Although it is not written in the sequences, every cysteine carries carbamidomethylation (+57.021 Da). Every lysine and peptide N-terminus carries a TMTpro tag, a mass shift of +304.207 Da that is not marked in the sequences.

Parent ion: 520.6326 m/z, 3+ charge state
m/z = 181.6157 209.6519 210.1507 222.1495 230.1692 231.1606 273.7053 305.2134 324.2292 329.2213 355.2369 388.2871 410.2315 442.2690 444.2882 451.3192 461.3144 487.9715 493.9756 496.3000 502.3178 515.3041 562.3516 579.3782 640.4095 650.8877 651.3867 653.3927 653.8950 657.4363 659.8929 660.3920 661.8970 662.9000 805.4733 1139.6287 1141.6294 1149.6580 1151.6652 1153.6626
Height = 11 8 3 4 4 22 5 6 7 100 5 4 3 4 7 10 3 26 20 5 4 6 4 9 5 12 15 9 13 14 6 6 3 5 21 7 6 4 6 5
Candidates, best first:
- RLT(ph)PEQK, 99%
Modifications: phosphorylation on T3; Elemental formula: C53[13C]14H117N14[15N]4O21P; Mass error: +1.9 ppm; Bond coverage: 4 of 6; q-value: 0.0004; Protein match: Protein Shroom3 (SHROOM3, Q8TF72); Measured neutral mass: 1558.876 Da; Stretches of unproven order: L2-T3, P4-E5
Matched peaks: 329.2213 -> b3-H3PO4^2+ | 487.9715 -> parent-H3PO4^3+ | 231.1606 -> b1^2+ | 805.4733 -> y4 | 657.4363 -> b3-H3PO4 | 451.3192 -> y1 | 579.3782 -> y2 | 305.2134 -> tag ion | 562.3516 -> y2-NH3 | 442.2690 -> b5-H3PO4^2+ | 461.3144 -> b1

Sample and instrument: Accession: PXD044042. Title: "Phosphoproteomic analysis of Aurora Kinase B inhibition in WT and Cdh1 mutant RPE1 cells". Species of origin: Homo sapiens. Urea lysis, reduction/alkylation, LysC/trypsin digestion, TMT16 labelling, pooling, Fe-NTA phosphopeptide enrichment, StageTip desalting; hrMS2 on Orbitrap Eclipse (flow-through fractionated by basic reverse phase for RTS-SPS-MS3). Conditions of this sample: strain: RPE1; material: cells; tmt mix: wild type and Cdh1 mutant, barasertib and untreated. Protein digestion was performed with trypsin. Instrument = Orbitrap Eclipse; fragmentation = HCD.